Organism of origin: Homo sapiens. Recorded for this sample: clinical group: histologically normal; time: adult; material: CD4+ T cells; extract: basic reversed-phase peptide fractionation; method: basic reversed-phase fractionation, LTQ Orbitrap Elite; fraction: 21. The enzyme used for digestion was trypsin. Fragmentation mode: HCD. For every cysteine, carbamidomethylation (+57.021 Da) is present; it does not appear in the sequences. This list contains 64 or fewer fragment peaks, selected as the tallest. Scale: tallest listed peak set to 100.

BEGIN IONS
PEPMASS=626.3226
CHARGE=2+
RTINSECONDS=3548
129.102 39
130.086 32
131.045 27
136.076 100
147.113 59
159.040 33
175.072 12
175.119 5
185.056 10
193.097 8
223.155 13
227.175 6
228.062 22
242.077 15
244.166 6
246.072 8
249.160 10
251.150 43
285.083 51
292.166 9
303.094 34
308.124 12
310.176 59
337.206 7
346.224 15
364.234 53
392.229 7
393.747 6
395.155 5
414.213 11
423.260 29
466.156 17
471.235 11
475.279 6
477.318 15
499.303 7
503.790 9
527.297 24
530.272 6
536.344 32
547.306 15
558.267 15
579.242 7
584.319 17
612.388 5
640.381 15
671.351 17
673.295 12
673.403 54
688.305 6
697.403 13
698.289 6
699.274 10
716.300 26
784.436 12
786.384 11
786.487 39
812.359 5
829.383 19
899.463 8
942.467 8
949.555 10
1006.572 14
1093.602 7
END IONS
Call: (carb)-DSGYLHLLYK
Estimated confidence: almost certain, 99%
Alternative assignments: none in contention
Calculated monoisotopic mass: 1250.6295 Da
Precursor error: +0.9 ppm
Intensity explained: 80%
Backbone bonds with an ion: 9 of 9
From protein: Nuclear pore complex protein Nup214 (NUP214, P35658)
Location: 791-800
Measured neutral mass: 1250.631 Da
Stretches of unproven order: none
Fragment ions: 129.102 is y1-H2O+, 130.086 is y1-NH3+, 131.045 is a1+, 136.076 is immonium Y, 147.113 is y1+, 159.040 is b1+, 223.155 is int(LH-CO), 227.175 is int(LL), 228.062 is b2-H2O+, 246.072 is b2+, 251.150 is int(LH), 285.083 is b3-H2O+, 292.166 is y2-H2O+, 303.094 is b3+, 308.124 is int(SGY), 310.176 is y2+, 337.206 is y5++, 364.234 is int(LHL), 393.747 is y6++, 414.213 is int(YLH), 423.260 is y3+, 466.156 is b4+, 471.235 is int(GYLH), 475.279 is y7++, 477.318 is int(LHLL), 503.790 is y8++, 527.297 is int(YLHL), 536.344 is y4+, 547.306 is y9++, 579.242 is b5+, 673.403 is y5+, 688.305 is a6+, 698.289 is b6-H2O+, 716.300 is b6+, 786.487 is y6+, 829.383 is b7+, 942.467 is b8+, 949.555 is y7+, 1006.572 is y8+, 1093.602 is y9+